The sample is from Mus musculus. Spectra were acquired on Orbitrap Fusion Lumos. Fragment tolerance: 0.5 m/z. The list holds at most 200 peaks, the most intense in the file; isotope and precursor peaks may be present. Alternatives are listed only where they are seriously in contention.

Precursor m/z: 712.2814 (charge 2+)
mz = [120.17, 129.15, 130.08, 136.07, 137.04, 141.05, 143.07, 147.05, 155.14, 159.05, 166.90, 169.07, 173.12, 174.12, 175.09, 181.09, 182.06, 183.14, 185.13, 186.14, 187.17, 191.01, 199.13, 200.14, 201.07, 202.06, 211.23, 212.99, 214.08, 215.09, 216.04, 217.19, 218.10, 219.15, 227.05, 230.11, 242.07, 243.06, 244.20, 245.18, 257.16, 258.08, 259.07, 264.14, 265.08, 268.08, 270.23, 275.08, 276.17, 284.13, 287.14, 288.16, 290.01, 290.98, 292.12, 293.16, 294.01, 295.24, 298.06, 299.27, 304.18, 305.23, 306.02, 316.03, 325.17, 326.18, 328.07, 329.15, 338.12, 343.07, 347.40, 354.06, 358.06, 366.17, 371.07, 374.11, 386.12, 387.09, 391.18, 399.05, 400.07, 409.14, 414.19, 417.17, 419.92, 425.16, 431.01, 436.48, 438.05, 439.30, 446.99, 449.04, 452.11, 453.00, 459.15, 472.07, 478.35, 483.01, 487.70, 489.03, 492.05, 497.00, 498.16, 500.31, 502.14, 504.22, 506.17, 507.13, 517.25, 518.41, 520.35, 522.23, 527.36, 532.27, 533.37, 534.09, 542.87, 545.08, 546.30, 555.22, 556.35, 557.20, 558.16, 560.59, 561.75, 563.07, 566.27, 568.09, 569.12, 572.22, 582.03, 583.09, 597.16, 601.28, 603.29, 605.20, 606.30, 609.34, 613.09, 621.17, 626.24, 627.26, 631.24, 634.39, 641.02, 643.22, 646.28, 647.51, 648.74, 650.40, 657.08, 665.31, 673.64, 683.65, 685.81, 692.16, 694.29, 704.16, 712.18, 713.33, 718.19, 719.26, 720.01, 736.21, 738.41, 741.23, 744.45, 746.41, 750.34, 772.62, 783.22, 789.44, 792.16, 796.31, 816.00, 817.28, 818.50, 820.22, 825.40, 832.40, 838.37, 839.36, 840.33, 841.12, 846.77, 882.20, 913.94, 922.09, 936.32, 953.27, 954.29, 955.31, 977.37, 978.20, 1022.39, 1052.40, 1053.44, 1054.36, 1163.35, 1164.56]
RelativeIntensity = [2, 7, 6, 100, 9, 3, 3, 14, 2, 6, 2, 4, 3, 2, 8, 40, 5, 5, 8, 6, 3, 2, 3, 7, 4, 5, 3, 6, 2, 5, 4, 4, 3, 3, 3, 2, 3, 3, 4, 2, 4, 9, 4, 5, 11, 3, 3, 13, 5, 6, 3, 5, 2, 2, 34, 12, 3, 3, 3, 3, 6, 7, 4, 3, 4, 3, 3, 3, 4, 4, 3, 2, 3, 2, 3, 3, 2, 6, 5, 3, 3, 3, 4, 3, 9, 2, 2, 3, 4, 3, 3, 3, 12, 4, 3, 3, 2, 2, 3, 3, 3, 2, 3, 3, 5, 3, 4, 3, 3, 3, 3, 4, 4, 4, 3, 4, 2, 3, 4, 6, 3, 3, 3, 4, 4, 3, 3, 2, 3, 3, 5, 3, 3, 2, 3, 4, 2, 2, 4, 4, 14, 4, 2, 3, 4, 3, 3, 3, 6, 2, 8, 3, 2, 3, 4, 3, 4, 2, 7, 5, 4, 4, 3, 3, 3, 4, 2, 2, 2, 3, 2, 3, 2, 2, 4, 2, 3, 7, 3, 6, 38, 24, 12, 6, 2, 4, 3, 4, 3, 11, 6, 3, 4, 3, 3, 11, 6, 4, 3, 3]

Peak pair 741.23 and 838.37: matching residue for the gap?
The difference is 97.14, which corresponds to proline (P), residue mass 97.05.

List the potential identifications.
Y[+79.9663]QVDPDACFSAK
Conf.: 90%

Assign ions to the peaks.
838.37 [y8], 839.36 [y8 isotope], 147.05 [y1], 626.24 [y6], 452.11 [y4], 953.27 [y9], 1052.40 [y10], 419.92 [y8 2+], 1053.44 [y10 isotope], 555.22 [y5], 741.23 [y7], 627.26 [y6 isotope], 569.12 [b4-NH3], 556.35 [y5 isotope], 354.06 [b2-H2O], 568.09 [b4-H2O]

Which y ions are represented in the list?
y1, y4, y5, y6, y7, y8, y9 and y10.

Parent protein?
Non-selective voltage-gated ion channel VDAC1 (Vdac1, Q60932), residues 238 to 249.

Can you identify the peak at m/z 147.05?
The annotation at m/z 147.05 is y1, which stands for the last residue (K), charge 1+.